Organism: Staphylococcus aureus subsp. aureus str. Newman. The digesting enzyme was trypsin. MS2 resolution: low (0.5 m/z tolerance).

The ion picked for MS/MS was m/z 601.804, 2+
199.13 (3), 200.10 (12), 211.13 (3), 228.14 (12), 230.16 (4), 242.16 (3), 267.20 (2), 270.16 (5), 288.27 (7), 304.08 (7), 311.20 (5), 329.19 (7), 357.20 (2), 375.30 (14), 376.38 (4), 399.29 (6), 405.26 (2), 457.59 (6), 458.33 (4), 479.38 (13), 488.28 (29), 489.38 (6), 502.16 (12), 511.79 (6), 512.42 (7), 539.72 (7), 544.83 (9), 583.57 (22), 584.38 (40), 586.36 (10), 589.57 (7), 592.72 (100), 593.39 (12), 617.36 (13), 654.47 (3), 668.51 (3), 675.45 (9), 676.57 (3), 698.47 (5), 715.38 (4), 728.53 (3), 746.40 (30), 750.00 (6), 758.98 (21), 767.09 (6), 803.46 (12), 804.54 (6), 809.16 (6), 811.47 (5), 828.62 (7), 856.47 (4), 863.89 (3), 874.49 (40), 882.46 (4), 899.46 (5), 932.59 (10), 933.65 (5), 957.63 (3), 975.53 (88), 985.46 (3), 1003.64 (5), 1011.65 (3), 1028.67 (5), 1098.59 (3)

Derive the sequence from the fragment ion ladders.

Precursor neutral mass is 1201.593 Da (m/z 601.804, charge state 2+).

y-ion series, C-terminus onward, starting at 19.018 (water plus a proton):
y2 304.08: +285.06 = maybe E + R, or V + W; order not shown
y3 375.30: +71.22 = A
y4 488.28: +112.98 = L/I
y5 617.36: +129.08 = E
y6 746.40: +129.04 = E
y7 874.49: +128.09 = K/Q
y8 975.53: +101.04 = T
Going from the last y ion to the whole peptide (MH+): 227.07 = maybe A + R, or K/Q + V, or L/I + N; order not shown

Starting from a proton (1.007), the b series reads from the N-terminus:
b2 228.14: +227.13 = maybe A + R, or K/Q + V, or L/I + N; order not shown
b3 329.19: +101.05 = T
b5 586.36: +257.17 = maybe A + W, or C(+57.02) + P, or E + K/Q, or R + T; order not shown
b6 715.38: +129.02 = E
b8 899.46: +184.08 = maybe A + L/I, or P + S; order not shown
b9 1028.67: +129.21 = E
What is left from the last b ion to MH+ less water: 155.92 = R

What the steps support is [gap 227.13]T(K/Q)EELAER; they leave the rest open. L = Leu or Ile.

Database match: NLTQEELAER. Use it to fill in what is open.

- NL: calculated 227.127, observed 227.13
Peptide mass: 1201.594 Da (calculated).

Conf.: almost certain, 99%
Peak identities: 592.72 = precursor-H2O 2+ | 975.53 = y8 | 874.49 = y7 | 746.40 = y6 | 488.28 = y4 | 375.30 = y3 | 617.36 = y5 | 479.38 = y8-H2O 2+ | 200.10 = a2 | 228.14 = b2 | 586.36 = b5 | 544.83 = y9 2+ | 304.08 = y2 | 329.19 = b3 | 489.38 = y4 isotope | 1028.67 = b9 | 811.47 = b7-NH3 | 311.20 = b3-H2O | 899.46 = b8 | 882.46 = b8-NH3 | 715.38 = b6 | 376.38 = y3 isotope | 856.47 = y7-H2O | 211.13 = b2-NH3 | 357.20 = y3-H2O